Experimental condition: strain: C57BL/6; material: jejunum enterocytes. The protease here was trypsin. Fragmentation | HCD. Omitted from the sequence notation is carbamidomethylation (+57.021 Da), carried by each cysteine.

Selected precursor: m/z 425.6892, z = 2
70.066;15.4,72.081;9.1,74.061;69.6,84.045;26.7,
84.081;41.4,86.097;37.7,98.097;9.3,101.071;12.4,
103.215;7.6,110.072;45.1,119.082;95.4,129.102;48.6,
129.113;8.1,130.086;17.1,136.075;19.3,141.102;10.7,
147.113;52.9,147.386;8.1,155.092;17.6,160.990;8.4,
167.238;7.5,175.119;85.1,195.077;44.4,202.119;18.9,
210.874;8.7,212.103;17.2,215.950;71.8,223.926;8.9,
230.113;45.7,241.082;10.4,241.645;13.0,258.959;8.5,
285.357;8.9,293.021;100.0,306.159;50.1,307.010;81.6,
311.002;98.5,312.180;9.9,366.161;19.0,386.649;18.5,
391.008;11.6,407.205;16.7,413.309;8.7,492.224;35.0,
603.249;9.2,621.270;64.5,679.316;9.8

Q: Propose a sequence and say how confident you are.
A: TQEGEMR
Assignment confidence: high
Other possibilities: none

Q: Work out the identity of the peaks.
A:
74.061 a1
84.045 E-18 immonium
101.071 Q immonium
129.113 R immonium
175.119 y1
202.119 a2
212.103 b2-18
230.113 b2
306.159 y2
366.161 y6-18(2+)
492.224 y4
603.249 y5-18
621.270 y5

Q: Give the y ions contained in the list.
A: y1, y2, y4 and y5.

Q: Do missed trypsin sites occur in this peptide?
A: None were missed.